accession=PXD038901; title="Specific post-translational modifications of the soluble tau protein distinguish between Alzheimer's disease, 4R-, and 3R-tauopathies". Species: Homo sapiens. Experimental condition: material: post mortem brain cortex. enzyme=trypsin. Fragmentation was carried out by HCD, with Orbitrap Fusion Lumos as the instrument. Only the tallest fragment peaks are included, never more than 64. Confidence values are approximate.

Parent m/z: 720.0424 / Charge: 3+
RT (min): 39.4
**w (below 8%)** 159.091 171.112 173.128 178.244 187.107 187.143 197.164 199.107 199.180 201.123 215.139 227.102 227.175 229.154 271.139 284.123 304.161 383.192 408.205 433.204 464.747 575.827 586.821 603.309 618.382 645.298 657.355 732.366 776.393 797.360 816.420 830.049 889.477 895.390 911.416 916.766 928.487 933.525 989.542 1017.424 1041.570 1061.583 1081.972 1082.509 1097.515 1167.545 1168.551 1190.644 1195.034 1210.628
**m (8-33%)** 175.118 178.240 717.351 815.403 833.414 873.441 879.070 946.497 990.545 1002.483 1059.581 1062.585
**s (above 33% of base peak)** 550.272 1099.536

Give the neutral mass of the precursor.
2157.105 Da, calculated as (m/z − 1.00728) × 3.

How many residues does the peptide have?
A total of 20 residues.

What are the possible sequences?
AVGKDNFTLIPEGVNGIEER (0.99)

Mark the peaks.
1099.536 [y10], 550.272 [y10²⁺], 946.497 [b9], 873.441 [y8], 1059.581 [b10], 717.351 [y6], 1002.483 [y9], 815.403 [b8-H2O], 833.414 [b8], 175.118 [y1], 603.309 [y5], 408.205 [b8-H2O²⁺], 199.107 [internal PE-CO], 227.102 [internal PE], 284.123 [internal PEG], 732.366 [b7], 199.180 [internal LI-CO], 928.487 [b9-H2O], 464.747 [b9-H2O²⁺], 304.161 [y2], 271.139 [internal GVN], 383.192 [internal PEGV], 1082.509 [y10-NH3], 171.112 [b2], 816.420 [y7], 187.143 [internal TL-CO], 227.175 [internal LI], 1041.570 [b10-H2O], 215.139 [internal TL], 433.204 [y3]